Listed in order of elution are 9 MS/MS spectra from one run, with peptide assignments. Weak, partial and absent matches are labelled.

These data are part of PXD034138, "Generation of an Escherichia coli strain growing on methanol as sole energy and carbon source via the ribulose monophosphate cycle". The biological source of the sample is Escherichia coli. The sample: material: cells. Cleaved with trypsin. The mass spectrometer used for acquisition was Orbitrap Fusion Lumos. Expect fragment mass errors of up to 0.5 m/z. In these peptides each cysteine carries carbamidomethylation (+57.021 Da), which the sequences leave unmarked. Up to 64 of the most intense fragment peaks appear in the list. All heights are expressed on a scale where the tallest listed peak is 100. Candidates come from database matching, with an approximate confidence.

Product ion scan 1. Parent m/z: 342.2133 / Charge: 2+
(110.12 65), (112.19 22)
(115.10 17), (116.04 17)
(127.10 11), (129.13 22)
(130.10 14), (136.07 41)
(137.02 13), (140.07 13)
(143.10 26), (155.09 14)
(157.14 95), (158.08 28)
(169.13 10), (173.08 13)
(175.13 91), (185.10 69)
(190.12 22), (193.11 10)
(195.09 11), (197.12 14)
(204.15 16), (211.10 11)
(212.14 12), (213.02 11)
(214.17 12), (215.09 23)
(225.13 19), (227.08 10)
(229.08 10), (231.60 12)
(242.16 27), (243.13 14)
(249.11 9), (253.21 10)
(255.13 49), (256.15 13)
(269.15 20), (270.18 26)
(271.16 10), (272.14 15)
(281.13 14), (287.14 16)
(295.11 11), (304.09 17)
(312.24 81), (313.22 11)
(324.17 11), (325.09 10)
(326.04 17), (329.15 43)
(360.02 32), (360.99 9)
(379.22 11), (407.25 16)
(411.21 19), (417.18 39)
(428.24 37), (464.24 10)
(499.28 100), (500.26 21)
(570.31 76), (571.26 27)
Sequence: LAAVGPR
Reliability: 99%
Mass error: -0.8 ppm
Matched intensity: 38%
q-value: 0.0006
Peak labels: y5+ = 499.28; a2+ = 157.14; y1+ = 175.13; y6+ = 570.31; b2+ = 185.10; y3+ = 329.15; y4+ = 428.24; y6+ iso1 = 571.26; y5+ iso1 = 500.26; y4-NH3+ = 411.21; y2+ = 272.14; b3+ = 256.15

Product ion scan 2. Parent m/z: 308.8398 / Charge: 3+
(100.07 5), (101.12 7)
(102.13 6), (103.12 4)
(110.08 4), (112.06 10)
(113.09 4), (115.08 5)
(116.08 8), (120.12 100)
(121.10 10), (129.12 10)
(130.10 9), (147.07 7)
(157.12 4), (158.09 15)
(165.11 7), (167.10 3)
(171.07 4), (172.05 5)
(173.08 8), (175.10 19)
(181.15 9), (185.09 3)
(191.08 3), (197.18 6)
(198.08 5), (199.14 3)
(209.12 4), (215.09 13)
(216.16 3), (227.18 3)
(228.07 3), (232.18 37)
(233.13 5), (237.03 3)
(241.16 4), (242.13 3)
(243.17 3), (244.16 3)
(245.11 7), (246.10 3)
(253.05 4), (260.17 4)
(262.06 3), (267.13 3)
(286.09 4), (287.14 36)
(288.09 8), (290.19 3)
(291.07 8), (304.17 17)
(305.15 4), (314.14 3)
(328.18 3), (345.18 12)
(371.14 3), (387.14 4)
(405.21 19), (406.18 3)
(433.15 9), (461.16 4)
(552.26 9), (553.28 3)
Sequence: FREFLGR
Reliability: 95%
Mass error: -0.2 ppm
Matched intensity: 53%
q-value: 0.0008
Peak labels: imm(F) = 120.12; y2+ = 232.18; b2-NH3+ = 287.14; a3+ = 405.21; y1+ = 175.10; b2+ = 304.17; y1-NH3+ = 158.09; y2-NH3+ = 215.09; y3+ = 345.18; b3+ = 433.15; b4++ = 291.07

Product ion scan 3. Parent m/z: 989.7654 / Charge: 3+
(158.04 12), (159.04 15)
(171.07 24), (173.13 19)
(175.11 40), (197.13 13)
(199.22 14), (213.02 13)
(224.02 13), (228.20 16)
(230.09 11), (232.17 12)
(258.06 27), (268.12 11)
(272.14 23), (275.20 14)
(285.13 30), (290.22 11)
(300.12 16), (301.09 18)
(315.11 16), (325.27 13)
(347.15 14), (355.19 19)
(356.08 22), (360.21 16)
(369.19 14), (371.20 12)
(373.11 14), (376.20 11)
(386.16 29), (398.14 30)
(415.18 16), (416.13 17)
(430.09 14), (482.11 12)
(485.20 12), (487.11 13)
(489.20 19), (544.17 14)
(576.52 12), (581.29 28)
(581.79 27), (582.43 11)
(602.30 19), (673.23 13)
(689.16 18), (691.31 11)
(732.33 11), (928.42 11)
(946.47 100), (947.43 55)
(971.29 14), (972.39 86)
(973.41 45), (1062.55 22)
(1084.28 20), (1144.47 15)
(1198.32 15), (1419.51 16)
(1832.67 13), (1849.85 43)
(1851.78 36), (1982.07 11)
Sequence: GLNCETGITATPCGVCDNCREIEQGR
Reliability: 90%
Mass error: +0.2 ppm
Matched intensity: 35%
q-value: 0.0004
Peak labels: b9+ = 946.47; b9+ iso1 = 947.43; y15+ = 1849.85; y1+ = 175.11; b3+ = 285.13; y9++ = 581.29; b2+ = 171.07; y4+ = 489.20; y5+ = 602.30; y3+ = 360.21; y11-NH3+ = 1419.51; y9-NH3+ = 1144.47; y1-NH3+ = 158.04; y2+ = 232.17; b7+ = 732.33; b9-H2O+ = 928.42; b3-NH3+ = 268.12

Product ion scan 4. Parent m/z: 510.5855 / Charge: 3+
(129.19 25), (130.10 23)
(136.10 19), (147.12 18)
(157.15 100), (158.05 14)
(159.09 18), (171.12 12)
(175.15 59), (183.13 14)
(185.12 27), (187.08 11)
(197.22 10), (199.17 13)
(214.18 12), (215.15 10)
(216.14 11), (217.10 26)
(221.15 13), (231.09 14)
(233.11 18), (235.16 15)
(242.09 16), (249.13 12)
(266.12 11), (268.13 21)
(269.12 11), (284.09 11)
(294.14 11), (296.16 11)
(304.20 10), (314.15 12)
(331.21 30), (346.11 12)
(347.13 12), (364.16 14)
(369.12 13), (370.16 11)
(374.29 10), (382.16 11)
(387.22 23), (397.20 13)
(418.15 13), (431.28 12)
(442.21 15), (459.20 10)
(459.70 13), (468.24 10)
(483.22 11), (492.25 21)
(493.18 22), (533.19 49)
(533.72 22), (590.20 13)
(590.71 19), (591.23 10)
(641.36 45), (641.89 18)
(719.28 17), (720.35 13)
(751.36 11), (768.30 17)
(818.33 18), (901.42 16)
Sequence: ALTDFM(+15.99)VEFERR
Reliability: 99%
Mass error: +0.2 ppm
Matched intensity: 23%
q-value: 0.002
Peak labels: a2+ or y1-H2O+ = 157.15; y1+ = 175.15; y2+ = 331.21; b2+ = 185.12; b3-H2O+ = 268.13; y3-H2O+ = 442.21; y6++ = 418.15

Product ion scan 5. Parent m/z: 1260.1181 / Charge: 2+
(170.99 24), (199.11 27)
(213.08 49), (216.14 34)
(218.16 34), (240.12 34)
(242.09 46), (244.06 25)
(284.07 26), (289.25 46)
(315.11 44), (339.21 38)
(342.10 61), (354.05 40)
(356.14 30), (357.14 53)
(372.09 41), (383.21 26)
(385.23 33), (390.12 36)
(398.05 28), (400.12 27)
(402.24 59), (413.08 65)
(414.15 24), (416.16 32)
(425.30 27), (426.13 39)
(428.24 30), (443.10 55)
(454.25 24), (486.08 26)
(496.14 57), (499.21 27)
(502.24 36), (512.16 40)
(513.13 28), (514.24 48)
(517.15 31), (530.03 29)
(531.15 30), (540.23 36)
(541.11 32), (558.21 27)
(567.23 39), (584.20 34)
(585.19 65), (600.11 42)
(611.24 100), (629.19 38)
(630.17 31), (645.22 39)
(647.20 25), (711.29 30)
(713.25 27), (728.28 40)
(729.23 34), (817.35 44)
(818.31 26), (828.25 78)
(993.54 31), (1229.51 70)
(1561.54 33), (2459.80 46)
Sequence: SSNTASVVVLCTAPDEATAQDLAAK
Reliability: 90%
Mass error: -0.2 ppm
Matched intensity: 28%
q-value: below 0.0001
Peak labels: y12+ = 1229.51; y4+ = 402.24; b5-H2O+ = 443.10; y3+ or b3+ = 289.25; y8+ = 817.35; b4-H2O+ = 372.09; b8-H2O+ = 728.28; y6+ = 645.22; b7-H2O+ = 629.19; b4+ = 390.12; y2+ = 218.16; y15+ = 1561.54; y5+ = 517.15; b6-NH3+ = 531.15; b6-H2O+ = 530.03; y5-H2O+ = 499.21; y8+ iso1 = 818.31; b7+ = 647.20

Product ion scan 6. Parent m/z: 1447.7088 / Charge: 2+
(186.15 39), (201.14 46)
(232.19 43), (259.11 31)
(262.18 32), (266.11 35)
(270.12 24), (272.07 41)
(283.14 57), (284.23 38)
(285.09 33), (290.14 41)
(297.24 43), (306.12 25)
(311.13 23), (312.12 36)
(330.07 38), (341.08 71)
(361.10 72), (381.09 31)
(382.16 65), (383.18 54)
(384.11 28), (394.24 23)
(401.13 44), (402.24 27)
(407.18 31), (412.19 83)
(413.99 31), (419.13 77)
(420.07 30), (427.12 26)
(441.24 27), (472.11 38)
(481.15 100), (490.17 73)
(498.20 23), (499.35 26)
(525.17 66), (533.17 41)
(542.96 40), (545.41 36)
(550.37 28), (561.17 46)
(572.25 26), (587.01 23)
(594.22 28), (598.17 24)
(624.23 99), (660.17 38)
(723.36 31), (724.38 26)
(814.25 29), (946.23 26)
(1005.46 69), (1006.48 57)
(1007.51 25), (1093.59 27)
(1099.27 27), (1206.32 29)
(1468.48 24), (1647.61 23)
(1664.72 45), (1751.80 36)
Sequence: ACEEAAEGQVVSPVNFNSPGQVVIAGHK
Reliability: 90%
Mass error: +0.1 ppm
Matched intensity: 30%
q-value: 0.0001
Peak labels: y6+ = 624.23; y4+ = 412.19; b4+ = 490.17; b3+ = 361.10; y3+ = 341.08; y10+ = 1005.46; y5+ = 525.17; b5+ = 561.17; b2+ = 232.19; b4-H2O+ = 472.11; y2-H2O+ = 266.11; y7+ = 723.36; b9+ = 946.23; y4-H2O+ = 394.24

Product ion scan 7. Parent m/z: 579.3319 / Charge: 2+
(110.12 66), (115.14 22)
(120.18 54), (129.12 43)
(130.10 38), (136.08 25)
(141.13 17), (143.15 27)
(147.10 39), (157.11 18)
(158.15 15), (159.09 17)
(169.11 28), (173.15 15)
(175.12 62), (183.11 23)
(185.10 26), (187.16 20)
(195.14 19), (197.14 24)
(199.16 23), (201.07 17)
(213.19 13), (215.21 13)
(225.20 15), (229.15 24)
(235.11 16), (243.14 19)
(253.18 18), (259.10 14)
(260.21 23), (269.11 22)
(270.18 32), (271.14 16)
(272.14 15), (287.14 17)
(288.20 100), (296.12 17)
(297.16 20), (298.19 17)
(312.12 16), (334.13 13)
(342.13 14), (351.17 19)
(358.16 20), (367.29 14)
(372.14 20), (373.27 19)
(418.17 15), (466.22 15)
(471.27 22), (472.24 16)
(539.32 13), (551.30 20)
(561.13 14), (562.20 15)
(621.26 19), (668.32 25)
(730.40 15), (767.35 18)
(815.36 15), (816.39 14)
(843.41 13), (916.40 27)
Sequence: QWLEEVLLK
Reliability: 99%
Mass error: +0.0 ppm
Matched intensity: 18%
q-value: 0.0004
Peak labels: y1-H2O+ = 129.12; y1+ = 147.10; b5-H2O+ = 668.32; y2+ = 260.21; b2-H2O+ = 297.16; y2-NH3+ = 243.14; b6-H2O+ = 767.35; imm(W) = 159.09; a2+ = 287.14; y6+ = 730.40; y7+ = 843.41; b4-H2O+ = 539.32

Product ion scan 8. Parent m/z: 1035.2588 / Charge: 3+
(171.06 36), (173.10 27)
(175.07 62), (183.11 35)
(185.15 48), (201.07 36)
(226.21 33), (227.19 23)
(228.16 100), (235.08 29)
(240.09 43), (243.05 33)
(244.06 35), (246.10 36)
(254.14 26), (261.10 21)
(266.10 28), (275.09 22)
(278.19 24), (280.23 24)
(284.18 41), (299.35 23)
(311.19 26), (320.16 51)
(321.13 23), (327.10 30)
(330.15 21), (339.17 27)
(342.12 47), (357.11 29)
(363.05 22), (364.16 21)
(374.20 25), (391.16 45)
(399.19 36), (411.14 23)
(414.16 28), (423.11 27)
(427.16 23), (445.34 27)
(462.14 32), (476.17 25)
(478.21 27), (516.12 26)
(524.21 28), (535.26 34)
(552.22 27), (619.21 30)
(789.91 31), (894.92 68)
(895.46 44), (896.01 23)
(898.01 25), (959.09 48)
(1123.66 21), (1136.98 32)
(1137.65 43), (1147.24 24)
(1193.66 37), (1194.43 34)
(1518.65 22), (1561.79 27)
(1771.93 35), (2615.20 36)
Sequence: GVYAVEVLGLGEKPLPGVANIGTRPTVAGIR
Reliability: 90%
Mass error: -0.3 ppm
Matched intensity: 29%
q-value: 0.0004
Peak labels: y18++ = 894.92; y1+ = 175.07; b3+ = 320.16; y19++ = 959.09; b4+ = 391.16; y23++ = 1137.65; y24++ = 1193.66; y4-NH3+ = 399.19; y16++ = 789.91; y3-H2O+ = 327.10; b6+ = 619.21; y7++ = 357.11; y16-NH3+ = 1561.79; y3++ = 173.10; a4+ = 363.05; y11-NH3+ = 1123.66

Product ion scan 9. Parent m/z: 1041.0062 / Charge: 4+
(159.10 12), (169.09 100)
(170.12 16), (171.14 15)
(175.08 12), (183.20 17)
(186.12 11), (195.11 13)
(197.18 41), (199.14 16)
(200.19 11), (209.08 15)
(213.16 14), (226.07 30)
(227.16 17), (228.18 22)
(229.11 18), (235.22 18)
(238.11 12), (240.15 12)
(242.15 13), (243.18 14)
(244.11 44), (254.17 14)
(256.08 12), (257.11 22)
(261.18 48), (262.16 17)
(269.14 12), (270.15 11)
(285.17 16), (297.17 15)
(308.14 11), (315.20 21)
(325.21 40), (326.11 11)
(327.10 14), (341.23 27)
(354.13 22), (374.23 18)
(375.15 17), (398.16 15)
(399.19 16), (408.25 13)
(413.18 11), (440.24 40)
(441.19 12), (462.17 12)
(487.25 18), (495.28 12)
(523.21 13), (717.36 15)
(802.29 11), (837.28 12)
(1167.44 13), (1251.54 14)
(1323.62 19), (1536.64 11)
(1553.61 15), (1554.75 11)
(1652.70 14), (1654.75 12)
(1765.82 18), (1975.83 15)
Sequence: AGVPVQDM(+15.99)EMWQFHPTGIAGAGVLVTEGCRGEGGYLLNK
Reliability: 45%
Other contenders: AGVPVQDMEM(+15.99)WQFHPTGIAGAGVLVTEGCRGEGGYLLNK (40%)
Peak labels (best match): y2+ = 261.18; y2-NH3+ or y4++ = 244.11; b4+ = 325.21; b3+ = 228.18; y6++ = 354.13; y12+ = 1323.62; y3+ = 374.23; y16+ = 1765.82; y4+ = 487.25; y14+ = 1553.61; a4+ = 297.17; y15+ = 1652.70; y2-H2O+ = 243.18; imm(W) = 159.10; b14-H2O+ = 1654.75; y14+ iso1 = 1554.75; y14-NH3+ = 1536.64